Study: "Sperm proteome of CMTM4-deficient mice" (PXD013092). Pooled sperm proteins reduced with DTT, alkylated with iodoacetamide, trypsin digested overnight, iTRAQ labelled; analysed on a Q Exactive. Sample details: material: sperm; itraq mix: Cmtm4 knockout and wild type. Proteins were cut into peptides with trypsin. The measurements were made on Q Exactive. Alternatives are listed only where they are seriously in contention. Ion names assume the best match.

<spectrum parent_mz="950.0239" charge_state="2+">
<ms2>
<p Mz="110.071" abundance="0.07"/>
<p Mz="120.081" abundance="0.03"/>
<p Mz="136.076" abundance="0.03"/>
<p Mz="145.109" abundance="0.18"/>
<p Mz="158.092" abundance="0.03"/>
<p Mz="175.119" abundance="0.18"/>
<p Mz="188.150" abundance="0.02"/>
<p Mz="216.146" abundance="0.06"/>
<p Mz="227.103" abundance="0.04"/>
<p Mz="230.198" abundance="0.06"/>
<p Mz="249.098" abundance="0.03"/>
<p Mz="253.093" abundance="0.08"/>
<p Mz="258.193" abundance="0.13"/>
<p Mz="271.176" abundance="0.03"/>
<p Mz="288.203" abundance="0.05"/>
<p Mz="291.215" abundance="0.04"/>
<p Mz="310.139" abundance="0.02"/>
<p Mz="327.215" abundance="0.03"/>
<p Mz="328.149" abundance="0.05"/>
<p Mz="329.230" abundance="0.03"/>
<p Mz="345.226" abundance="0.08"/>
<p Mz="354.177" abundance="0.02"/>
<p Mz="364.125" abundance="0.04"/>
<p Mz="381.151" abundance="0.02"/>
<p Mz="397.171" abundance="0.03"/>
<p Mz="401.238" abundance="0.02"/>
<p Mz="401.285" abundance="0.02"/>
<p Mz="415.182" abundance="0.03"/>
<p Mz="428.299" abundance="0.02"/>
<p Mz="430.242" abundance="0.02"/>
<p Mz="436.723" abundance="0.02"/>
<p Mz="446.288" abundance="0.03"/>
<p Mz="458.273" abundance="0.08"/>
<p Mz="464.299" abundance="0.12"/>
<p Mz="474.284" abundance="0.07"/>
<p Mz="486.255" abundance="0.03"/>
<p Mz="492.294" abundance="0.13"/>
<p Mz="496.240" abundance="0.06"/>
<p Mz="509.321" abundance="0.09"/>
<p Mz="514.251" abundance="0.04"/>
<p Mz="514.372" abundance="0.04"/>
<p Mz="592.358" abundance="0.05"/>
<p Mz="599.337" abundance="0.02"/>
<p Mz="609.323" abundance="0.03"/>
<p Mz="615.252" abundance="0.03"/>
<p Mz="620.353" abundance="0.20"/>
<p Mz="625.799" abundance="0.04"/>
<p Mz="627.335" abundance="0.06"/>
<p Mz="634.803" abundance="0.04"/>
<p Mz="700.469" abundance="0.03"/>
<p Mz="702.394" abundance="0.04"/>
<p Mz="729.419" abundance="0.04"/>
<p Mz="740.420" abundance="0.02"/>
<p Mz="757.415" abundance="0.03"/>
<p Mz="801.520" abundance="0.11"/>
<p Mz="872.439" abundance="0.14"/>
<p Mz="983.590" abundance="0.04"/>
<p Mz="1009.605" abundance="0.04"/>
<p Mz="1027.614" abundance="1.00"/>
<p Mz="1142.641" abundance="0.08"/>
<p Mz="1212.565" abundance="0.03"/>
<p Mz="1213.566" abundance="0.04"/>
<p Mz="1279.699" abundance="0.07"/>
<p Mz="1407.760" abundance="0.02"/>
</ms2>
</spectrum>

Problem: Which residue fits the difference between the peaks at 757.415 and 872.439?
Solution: Here the gap is 115.024, a match for aspartate (D) with its residue mass of 115.027.

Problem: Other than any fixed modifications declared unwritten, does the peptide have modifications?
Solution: Yes. Mods: an iTRAQ 4-plex tag on the N-terminus.

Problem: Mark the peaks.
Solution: 175.119 = y1 +R, 288.203 = y2 +L, 401.285 = y3 +I, 514.372 = y4 +L, 700.469 = y6 +SV, 801.520 = y7 +T, 1027.614 = y9 +PE, 1142.641 = y10 +D, 1279.699 = y11 +H, 1407.760 = y12 +Q, 258.193 = b1 +[iTRAQ4plex]-L, 345.226 = b2 +S, 492.294 = b3 +F, 620.353 = b4 +Q, 757.415 = b5 +H, 872.439 = b6 +D, 158.092 = y1-NH3, 271.176 = y2-NH3, 1009.605 = y9-H2O, 327.215 = b2-H2O, 474.284 = b3-H2O, 634.803 = b10-H2O(2+), 230.198 = a1, 464.299 = a3, 592.358 = a4, 729.419 = a5, 227.103 = internal-PE, 253.093 = internal-HD, 310.139 = internal-PET-H2O, 328.149 = internal-PET, 381.151 = internal-QHD, 401.238 = internal-TSVL, 415.182 = internal-PETS, 514.251 = internal-PETSV, 627.335 = internal-PETSVL, 110.071 = imm(H), 120.081 = imm(F), 145.109 = intact tag

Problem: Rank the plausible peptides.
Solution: [iTRAQ4plex]-LSFQHDPETSVLILR
Reliability: near certain, 99%
Competing matches: -

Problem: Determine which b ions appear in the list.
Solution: b1, b2, b3, b4, b5 and b6.

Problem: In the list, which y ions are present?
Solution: y1, y2, y3, y4, y6, y7, y9, y10, y11 and y12.